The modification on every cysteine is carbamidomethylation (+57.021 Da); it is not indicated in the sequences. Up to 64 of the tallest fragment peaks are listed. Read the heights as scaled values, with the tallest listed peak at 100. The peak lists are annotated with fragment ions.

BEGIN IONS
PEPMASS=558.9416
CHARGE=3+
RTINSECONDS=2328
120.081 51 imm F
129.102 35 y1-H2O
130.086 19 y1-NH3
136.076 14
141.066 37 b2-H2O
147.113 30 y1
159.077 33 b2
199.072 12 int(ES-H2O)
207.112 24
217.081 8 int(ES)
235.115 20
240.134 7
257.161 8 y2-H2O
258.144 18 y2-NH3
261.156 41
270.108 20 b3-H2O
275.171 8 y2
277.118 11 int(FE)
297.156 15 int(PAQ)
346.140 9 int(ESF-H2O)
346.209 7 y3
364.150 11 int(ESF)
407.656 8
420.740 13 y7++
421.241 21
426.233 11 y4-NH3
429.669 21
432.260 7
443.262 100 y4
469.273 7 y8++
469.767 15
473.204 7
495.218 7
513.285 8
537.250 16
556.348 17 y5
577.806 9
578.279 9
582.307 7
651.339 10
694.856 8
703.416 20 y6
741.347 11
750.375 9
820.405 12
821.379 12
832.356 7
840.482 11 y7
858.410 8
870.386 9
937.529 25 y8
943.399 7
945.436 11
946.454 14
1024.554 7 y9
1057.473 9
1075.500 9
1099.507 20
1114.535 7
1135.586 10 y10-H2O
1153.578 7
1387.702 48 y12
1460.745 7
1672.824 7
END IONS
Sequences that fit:
  GTESFESPHFIPAQK (99%)
Error: -1.2 ppm; Matched intensity: 59%; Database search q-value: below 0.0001; Protein match: Uncharacterized protein (SMACR_09397, A0A8S8ZFY6); Measured neutral mass: 1673.803 Da; Termini: one end was not made by the enzyme

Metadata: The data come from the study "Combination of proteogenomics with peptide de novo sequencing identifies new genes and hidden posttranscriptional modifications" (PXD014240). The origin of the sample is Sordaria macrospora. Recorded for this sample: strain: R19027 (wild type); genotype: wild type; genome: PRJNA391581; material: mycelium; time: 7 days; medium: BMM liquid medium; method: trypsin digestion, pH 8. Peptides were produced with trypsin as the protease.